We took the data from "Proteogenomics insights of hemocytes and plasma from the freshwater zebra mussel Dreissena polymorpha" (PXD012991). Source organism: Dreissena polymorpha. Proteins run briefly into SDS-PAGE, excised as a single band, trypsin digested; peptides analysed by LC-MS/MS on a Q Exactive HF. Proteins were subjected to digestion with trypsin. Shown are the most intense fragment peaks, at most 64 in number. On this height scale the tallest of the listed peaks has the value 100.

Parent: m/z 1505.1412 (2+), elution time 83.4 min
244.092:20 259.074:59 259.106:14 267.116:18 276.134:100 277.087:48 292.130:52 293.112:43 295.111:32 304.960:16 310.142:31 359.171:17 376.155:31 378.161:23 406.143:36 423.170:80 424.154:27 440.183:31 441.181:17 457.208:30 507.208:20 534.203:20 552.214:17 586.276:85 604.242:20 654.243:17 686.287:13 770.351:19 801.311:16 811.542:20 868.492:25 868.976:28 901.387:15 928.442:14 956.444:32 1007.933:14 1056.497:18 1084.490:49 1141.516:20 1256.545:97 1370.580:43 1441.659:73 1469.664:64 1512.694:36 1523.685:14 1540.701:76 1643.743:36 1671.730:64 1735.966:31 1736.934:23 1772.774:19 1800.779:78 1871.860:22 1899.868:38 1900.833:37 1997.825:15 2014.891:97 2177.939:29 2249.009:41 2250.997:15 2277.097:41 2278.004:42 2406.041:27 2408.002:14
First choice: NEWRPSWQGDNVAMEVDYVEM[+15.9949]FQY
Posterior probability: 0.99
Also possible: none
Formula: C134H185N33O43S2; Calculated mass: 3008.2745 Da; Error: -2.2 ppm; Share of listed intensity explained: 78%; Protein match: GH16 domain-containing protein (DPMN_188878, A0A9D4DRI8); Location: 450-473; Taxon: Dreissena polymorpha
Marked peaks: 310.142: y2, 457.208: y3, 604.242: y4, 244.092: b2, 586.276: b4, 770.351: b6, 956.444: b7, 1084.490: b8, 1141.516: b9, 1256.545: b10, 1370.580: b11, 1469.664: b12, 1540.701: b13, 1671.730: b14, 1800.779: b15, 1899.868: b16, 2014.891: b17, 1007.933: b17^2+, 2177.939: b18, 2406.041: b20, 292.130: y2-H2O, 293.112: y2-NH3, 440.183: y3-NH3, 1523.685: b13-NH3, 1997.825: b17-NH3, 928.442: a7, 1056.497: a8, 1441.659: a12, 1512.694: a13, 1643.743: a14, 1772.774: a15, 1871.860: a16, 259.074: internal EM[+15.9949]-H2O, 267.116: internal M[+15.9949]F-CO, 276.134: internal FQ, 277.087: internal EM[+15.9949], 295.111: internal M[+15.9949]F, 376.155: internal VEM[+15.9949], 406.143: internal EM[+15.9949]F-H2O, 423.170: internal M[+15.9949]FQ, 424.154: internal EM[+15.9949]F, 507.208: internal EVDY, 552.214: internal EM[+15.9949]FQ